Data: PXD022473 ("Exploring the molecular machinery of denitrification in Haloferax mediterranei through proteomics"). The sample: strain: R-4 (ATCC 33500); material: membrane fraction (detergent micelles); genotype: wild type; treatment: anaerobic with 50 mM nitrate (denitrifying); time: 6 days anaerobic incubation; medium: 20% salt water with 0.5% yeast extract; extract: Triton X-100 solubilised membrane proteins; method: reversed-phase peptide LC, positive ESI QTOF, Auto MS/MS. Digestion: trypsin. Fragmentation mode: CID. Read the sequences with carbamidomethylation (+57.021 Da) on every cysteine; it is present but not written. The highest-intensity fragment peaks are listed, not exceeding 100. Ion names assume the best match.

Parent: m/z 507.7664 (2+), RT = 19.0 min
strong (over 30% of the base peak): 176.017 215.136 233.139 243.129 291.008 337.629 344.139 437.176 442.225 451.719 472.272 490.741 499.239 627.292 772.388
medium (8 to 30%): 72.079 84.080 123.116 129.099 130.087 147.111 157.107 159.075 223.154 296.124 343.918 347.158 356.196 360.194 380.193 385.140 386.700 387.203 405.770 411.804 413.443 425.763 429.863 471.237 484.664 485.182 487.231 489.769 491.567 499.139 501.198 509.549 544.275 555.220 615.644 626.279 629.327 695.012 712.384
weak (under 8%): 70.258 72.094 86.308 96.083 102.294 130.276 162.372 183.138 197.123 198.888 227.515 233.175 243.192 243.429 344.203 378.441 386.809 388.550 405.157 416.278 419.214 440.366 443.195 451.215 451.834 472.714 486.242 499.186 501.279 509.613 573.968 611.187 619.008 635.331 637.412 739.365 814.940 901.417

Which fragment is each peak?
147.111	y1 +K
472.272	y4 +PVE
635.331	y5 +Y
772.388	y6 +H
386.700	y6^2
901.417	y7 +E
451.215	y7^2
243.129	b2 +IE
380.193	b3 +H
739.365	b6 +YPV
130.087	y1-NH3
215.136	a2
499.239	precursor-NH3^2
72.079	imm(V)
84.080	imm(K-NH3)

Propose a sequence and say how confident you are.
IEHYPVEK (95%)